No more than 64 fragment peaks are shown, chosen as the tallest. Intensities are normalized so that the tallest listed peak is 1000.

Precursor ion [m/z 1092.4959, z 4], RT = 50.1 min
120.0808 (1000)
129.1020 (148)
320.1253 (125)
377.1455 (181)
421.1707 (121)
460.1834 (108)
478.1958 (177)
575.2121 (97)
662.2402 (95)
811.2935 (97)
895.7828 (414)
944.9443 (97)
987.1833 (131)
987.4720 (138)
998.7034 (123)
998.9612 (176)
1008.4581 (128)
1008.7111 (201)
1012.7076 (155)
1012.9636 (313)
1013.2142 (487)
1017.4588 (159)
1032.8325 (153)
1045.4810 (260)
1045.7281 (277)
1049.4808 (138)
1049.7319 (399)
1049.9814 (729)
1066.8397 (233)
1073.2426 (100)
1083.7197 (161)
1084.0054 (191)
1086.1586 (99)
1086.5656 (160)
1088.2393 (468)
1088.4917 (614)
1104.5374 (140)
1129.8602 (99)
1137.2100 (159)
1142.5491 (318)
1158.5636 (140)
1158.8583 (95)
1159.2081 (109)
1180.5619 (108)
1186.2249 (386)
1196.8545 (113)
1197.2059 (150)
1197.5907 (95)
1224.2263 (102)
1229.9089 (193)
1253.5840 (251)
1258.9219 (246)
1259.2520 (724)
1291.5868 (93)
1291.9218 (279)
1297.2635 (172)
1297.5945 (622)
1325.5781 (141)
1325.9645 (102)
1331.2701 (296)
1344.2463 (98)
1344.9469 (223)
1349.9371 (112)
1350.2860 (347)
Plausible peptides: {"GDFGTDSMMNICHASDSRESAAVELARFFREEELFDGLN": "90%"}
Modifications: none
Monoisotopic mass: 4365.9365 Da
Error: +4.1 ppm
Explained intensity: 54%
Protein: nucleoside-diphosphate kinase (Amuc_1580, B2ULL3)
Residues: 113-151
Species: Akkermansia muciniphila
Neutral mass: 4365.954 Da
Interpreted peaks:
120.0808 (1000) "F immonium"
129.1020 (148) "n/a"
320.1253 (125) "b(3)"
377.1455 (181) "b(4)"
421.1707 (121) "int. DFGT"
460.1834 (108) "b(5)-H2O"
478.1958 (177) "b(5)"
575.2121 (97) "b(6)-H2O"
662.2402 (95) "b(7)-H2O"
811.2935 (97) "b(8)"
895.7828 (414) "y(23)³⁺"
944.9443 (97) "n/a"
987.1833 (131) "n/a"
987.4720 (138) "n/a"
998.7034 (123) "n/a"
998.9612 (176) "n/a"
1008.4581 (128) "n/a"
1008.7111 (201) "n/a"
1012.7076 (155) "n/a"
1012.9636 (313) "n/a"
1013.2142 (487) "n/a"
1017.4588 (159) "n/a"
1032.8325 (153) "n/a"
1045.4810 (260) "n/a"
1045.7281 (277) "n/a"
1049.4808 (138) "y(37)⁴⁺"
1049.7319 (399) "y(37)⁴⁺ 13C"
1049.9814 (729) "y(37)⁴⁺ 13C2"
1066.8397 (233) "y(28)³⁺"
1073.2426 (100) "n/a"
1083.7197 (161) "n/a"
1084.0054 (191) "n/a"
1086.1586 (99) "n/a"
1086.5656 (160) "n/a"
1088.2393 (468) "prec-NH3⁴⁺"
1088.4917 (614) "prec-NH3⁴⁺ 13C"
1104.5374 (140) "y(29)³⁺"
1129.8602 (99) "n/a"
1137.2100 (159) "n/a"
1142.5491 (318) "y(30)³⁺"
1158.5636 (140) "n/a"
1158.8583 (95) "n/a"
1159.2081 (109) "n/a"
1180.5619 (108) "n/a"
1186.2249 (386) "y(31)³⁺"
1196.8545 (113) "n/a"
1197.2059 (150) "n/a"
1197.5907 (95) "n/a"
1224.2263 (102) "n/a"
1229.9089 (193) "y(32)³⁺"
1253.5840 (251) "n/a"
1258.9219 (246) "y(33)³⁺"
1259.2520 (724) "y(33)³⁺ 13C"
1291.5868 (93) "n/a"
1291.9218 (279) "n/a"
1297.2635 (172) "y(34)³⁺"
1297.5945 (622) "y(34)³⁺ 13C"
1325.5781 (141) "n/a"
1325.9645 (102) "n/a"
1331.2701 (296) "n/a"
1344.2463 (98) "n/a"
1344.9469 (223) "n/a"
1349.9371 (112) "n/a"
1350.2860 (347) "n/a"

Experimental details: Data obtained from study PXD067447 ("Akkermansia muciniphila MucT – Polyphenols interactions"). Source organism: Akkermansia muciniphila ATCC BAA-835. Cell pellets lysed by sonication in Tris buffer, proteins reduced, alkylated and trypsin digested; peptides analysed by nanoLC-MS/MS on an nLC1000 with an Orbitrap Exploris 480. Recorded for this sample: strain: MucT (ATCC BAA-835); material: cells; medium: basal medium; treatment: vehicle control; time: 21 h. The digesting enzyme was trypsin. Mass spectrometer Orbitrap Exploris 480, fragmentation HCD.